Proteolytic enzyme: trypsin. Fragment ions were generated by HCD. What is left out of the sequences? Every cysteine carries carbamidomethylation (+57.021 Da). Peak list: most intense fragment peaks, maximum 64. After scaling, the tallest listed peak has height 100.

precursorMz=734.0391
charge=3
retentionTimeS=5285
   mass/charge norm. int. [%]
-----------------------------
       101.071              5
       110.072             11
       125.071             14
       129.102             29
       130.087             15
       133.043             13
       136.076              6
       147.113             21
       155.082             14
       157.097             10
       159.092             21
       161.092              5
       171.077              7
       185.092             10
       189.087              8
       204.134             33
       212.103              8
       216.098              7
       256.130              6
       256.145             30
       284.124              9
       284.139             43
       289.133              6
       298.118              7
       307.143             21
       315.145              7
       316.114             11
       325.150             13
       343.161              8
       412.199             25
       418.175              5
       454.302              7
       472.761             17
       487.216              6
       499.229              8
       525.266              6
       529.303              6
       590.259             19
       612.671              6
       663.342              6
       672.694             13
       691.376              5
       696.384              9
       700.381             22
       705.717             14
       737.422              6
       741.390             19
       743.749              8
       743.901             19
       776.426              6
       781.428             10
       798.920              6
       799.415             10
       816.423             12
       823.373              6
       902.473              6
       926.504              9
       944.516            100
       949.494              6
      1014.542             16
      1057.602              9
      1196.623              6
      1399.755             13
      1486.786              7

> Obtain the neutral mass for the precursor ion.
2199.095 Da, where the mass equals 3 times (m/z − 1.00728).

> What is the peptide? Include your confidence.
#1 TSNPWQSPSGTLPALRTSDGK: 99%

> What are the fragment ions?
101.07 (Q immonium), 129.10 (y1-H2O+), 130.09 (y1-NH3+), 147.11 (y1+), 157.10 (internal-SP-CO), 159.09 (W immonium), 161.09 (a2+), 171.08 (b2-H2O+), 185.09 (internal-SP), 189.09 (b2+), 204.13 (y2+), 212.10 (internal-NP), 216.10 (internal-QS), 256.15 (internal-PW-CO), 284.14 (internal-PW), 315.15 (internal-WQ), 343.16 (internal-PSGT), 412.20 (internal-PWQ), 472.76 (y9++), 499.23 (internal-PWQS), 529.30 (y10++), 663.34 (y6+), 691.38 (y14-H2O++), 700.38 (y14++), 743.90 (y15++), 776.43 (y7+), 798.92 (y16-H2O++), 799.42 (y16-NH3++), 926.50 (y9-H2O+), 944.52 (y9+), 949.49 (y18++), 1057.60 (y10+), 1399.76 (y14+), 1486.79 (y15+)

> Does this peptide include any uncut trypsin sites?
1 missed, following R16.

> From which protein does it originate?
Metaxin-1 (Mtx1, P47802), residues 42 to 62.

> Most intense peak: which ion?
That's y9+ at m/z 944.516, in other words the last 9 residues (PALRTSDGK), charge 1+.

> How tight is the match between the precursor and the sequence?
m/z (calc) = 734.0379; error = +1.6 ppm.